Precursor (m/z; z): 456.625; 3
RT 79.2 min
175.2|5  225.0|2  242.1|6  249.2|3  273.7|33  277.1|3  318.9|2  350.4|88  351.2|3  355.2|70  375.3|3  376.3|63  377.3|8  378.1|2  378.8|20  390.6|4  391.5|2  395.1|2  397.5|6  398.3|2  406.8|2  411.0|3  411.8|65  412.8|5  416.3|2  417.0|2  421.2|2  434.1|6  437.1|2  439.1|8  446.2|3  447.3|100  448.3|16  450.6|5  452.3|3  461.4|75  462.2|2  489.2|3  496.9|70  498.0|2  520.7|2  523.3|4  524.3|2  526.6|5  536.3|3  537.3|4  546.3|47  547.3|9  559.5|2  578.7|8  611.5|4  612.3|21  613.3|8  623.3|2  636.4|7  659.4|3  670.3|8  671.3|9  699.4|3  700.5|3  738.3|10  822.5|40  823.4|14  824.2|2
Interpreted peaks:
m/z 273.7: y3++
m/z 355.2: b6++
m/z 376.3: y1
m/z 377.3: y1 iso1
m/z 378.8: y5++
m/z 411.8: b7++
m/z 447.3: y2
m/z 448.3: y2 iso1
m/z 461.4: b8++
m/z 496.9: b9++
m/z 546.3: y3
m/z 547.3: y3 iso1
m/z 612.3: b5
m/z 613.3: b5 iso1
m/z 659.4: y4
m/z 822.5: b7
m/z 823.4: b7 iso1
Shortlist: {"HVVLYPLVAK(tmt)": "99%"}
Modifications: a TMT 6/10/11-plex tag on K10
Formula: C64[13C]4H111N14[15N]O14
Matched intensity: 72%
Backbone bonds with an ion: 5 of 9
From protein: AH receptor-interacting protein (AIP, O00170)

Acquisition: The sample analysed here came from Homo sapiens. Recorded for this sample: strain: SH-SY5Y; material: cell lysate; extract: streptavidin enrichment of probe-labelled proteins. Proteins were digested with trypsin. How were the spectra acquired? On Orbitrap Fusion Lumos, using CID. The fragment scans are low resolution (about ±0.5 m/z).